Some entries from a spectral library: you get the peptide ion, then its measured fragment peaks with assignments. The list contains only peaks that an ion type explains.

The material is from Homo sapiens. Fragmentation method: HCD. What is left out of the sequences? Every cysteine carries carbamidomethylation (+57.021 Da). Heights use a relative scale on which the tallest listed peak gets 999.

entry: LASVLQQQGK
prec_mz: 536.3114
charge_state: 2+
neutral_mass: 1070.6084
m_z: [129.1021, 147.1127, 157.1332, 185.1283, 187.1070, 204.1334, 242.1490, 254.1497, 258.1441, 272.1591, 332.1909, 343.2317, 351.2001, 353.2167, 371.2282, 443.2251, 460.2501, 571.2839, 588.3096, 684.3617, 701.3922, 800.4620, 887.4933, 958.5326]
relInt: [128, 45, 473, 507, 133, 143, 49, 290, 41, 206, 149, 49, 52, 138, 59, 174, 186, 197, 412, 101, 999, 240, 959, 270]
assignment: ["y1-H2O", "y1", "a2", "b2", "y2-NH3", "y2", "LQ internal", "b3-H2O", "ASV internal", "b3", "y3", "a4", "y6++", "b4-H2O", "b4", "y4-NH3", "y4", "y5-NH3", "y5", "y6-NH3", "y6", "y7", "y8", "y9"]
Assignment confidence: near certain